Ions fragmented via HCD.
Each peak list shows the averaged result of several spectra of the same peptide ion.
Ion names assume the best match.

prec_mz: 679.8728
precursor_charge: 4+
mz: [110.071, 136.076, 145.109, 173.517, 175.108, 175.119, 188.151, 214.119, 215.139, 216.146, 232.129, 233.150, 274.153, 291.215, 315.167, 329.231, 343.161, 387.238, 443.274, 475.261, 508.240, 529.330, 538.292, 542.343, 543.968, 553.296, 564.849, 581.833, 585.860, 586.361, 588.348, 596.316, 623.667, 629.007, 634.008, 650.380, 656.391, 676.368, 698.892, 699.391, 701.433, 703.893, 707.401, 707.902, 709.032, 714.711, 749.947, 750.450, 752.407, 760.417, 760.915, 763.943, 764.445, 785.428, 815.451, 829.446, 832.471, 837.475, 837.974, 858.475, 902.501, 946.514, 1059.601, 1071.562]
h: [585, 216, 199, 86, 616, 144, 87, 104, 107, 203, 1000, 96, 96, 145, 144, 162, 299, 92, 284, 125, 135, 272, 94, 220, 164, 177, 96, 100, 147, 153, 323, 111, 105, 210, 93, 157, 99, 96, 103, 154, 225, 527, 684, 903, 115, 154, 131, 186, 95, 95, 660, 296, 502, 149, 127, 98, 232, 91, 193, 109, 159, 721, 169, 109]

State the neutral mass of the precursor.
Subtract 1.00728 from the m/z and multiply the result by 4: 2715.462 Da.

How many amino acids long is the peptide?
Length: 21 residues.

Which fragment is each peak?
175.119 is y1 +R, 475.261 is y4 +SNV, 588.348 is y5 +L, 701.433 is y6 +I, 832.471 is y7 +M, 946.514 is y8 +N, 1059.601 is y9 +L, 274.153 is b1 +(itraq4)-E, 387.238 is b2 +L, 529.330 is b7(2+), 564.849 is b8(2+) +A, 703.893 is b10(2+) +YD, 760.915 is b11(2+) +N, 829.446 is b12(2+) +H, 553.296 is b12(3+), 629.007 is b14(3+) +LN, 815.451 is y7-NH3, 1071.562 is y17-H2O(2+), 752.407 is b11-NH3(2+), 315.167 is int LSN, 110.071 is imm(H), 136.076 is imm(Y), 145.109 is tag ion

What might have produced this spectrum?
(itraq4)-ELIGK(itraq4)LDAYDNHLNMILSNVR
Est. probability: 99%

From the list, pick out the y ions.
y1, y4, y5, y6, y7, y8 and y9.

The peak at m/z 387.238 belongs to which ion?
The ion observed at m/z 387.238 is b2. It represents the first 2 residues (EL), charge 1+.

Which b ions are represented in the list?
b1, b2, b7, b8, b10, b11, b12 and b14.